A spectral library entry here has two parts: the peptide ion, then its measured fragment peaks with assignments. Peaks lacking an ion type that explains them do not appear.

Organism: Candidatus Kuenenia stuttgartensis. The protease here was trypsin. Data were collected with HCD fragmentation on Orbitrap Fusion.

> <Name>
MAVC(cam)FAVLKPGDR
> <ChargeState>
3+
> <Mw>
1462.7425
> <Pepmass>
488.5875
idx	m/z	RA	label
1	120.081	8	immonium F
2	133.044	14	immonium C(cam)
3	143.119	15	int. AV-CO
4	158.093	1	y1-NH3
5	171.114	6	int. AV
6	175.091	58	a2
7	175.120	28	y1
8	191.119	2	int. FA-CO
9	203.086	41	b2
10	219.114	6	int. FA
11	222.615	4	y4++
12	232.113	5	int. VC(cam)-CO
13	242.188	7	int. LK
14	260.108	20	int. VC(cam)
15	270.110	2	int. PGD
16	280.113	23	int. C(cam)F-CO
17	286.663	3	y5++
18	302.155	6	b3
19	308.108	17	int. C(cam)F
20	318.183	8	int. FAV
21	331.145	13	int. AVC(cam)
22	343.205	2	y6++
23	347.169	4	y3
24	379.145	43	int. C(cam)FA
25	392.739	5	y7++
26	407.177	9	int. VC(cam)F
27	426.212	1	y4-H2O
28	427.196	9	y4-NH3
29	428.258	11	y8++
30	431.267	2	int. FAVL
31	444.222	100	y4
32	478.214	26	int. AVC(cam)F
33	501.793	18	y9++
34	554.307	3	y5-H2O
35	555.290	2	y5-NH3
36	572.318	47	y5
37	572.803	2	y10-H2O++
38	573.296	3	y10-NH3++
39	581.808	48	y10++
40	609.255	1	b5
41	631.343	18	y11++
42	666.862	15	y12++
43	667.392	1	y6-H2O
44	680.293	2	b6
45	685.403	75	y6
46	767.441	1	y7-NH3
47	784.472	50	y7
48	838.480	1	y8-NH3
49	855.509	58	y8
50	985.552	1	y9-NH3
51	1002.578	45	y9
52	1162.609	14	y10
Probability correct: 0.99

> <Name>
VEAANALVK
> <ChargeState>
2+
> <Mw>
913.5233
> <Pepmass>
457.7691
idx	m/z	RA	label
1	129.103	40	y1-H2O
2	130.087	9	y1-NH3
3	147.114	19	y1
4	185.130	3	int. AL
5	185.166	6	int. LV-CO
6	186.088	6	int. AN
7	201.088	5	int. EA
8	201.125	100	a2
9	213.161	5	int. LV
10	229.120	52	b2
11	246.183	13	y2
12	257.126	20	int. AAN
13	299.173	13	int. NAL
14	300.157	6	b3
15	328.163	33	int. AANA
16	353.184	5	b4-H2O
17	359.267	13	y3
18	370.211	10	int. ANAL
19	430.305	10	y4
20	527.322	3	y5-NH3
21	544.348	13	y5
22	615.386	23	y6
23	652.334	3	b7-NH3
24	686.423	94	y7
25	797.456	8	y8-H2O
26	815.467	46	y8
Probability correct: 0.99

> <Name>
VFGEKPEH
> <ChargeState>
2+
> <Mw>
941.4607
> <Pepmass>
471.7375
idx	m/z	RA	label
1	120.081	85	immonium F
2	156.078	62	y1
3	187.072	3	int. GE
4	205.098	7	int. FG
5	219.150	83	a2
6	227.104	4	int. PE
7	240.135	7	int. EK-H2O
8	247.145	14	b2
9	258.146	3	int. EK
10	267.110	5	y2-H2O
11	285.121	6	y2
12	297.157	3	int. GEK-H2O
13	304.167	4	b3
14	315.168	4	int. GEK
15	334.141	6	int. FGE
16	337.189	3	int. EKP-H2O
17	348.671	18	y6++
18	355.199	5	int. EKP
19	364.163	5	y3-H2O
20	382.174	100	y3
21	412.221	3	int. GEKP
22	413.200	4	y7-H2O++
23	422.205	60	y7++
24	462.237	4	int. FGEK
25	492.259	4	y4-H2O
26	510.270	22	y4
27	621.303	3	y5-H2O
28	639.313	9	y5
29	678.325	9	y6-H2O
30	696.335	92	y6
31	787.401	3	b7
32	843.404	39	y7
Probability correct: 0.99

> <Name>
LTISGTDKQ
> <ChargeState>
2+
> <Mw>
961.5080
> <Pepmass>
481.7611
idx	m/z	RA	label
1	147.077	13	y1
2	187.145	73	a2
3	197.130	27	b2-H2O
4	215.140	60	b2
5	275.173	25	y2
6	310.214	15	b3-H2O
7	361.137	18	int. SGTD
8	390.200	12	y3
9	474.222	7	y4-NH3
10	548.270	31	y5
11	617.292	15	y6-H2O
12	635.303	100	y6
13	730.375	8	y7-H2O
14	748.387	60	y7
15	849.435	26	y8
Probability correct: 0.99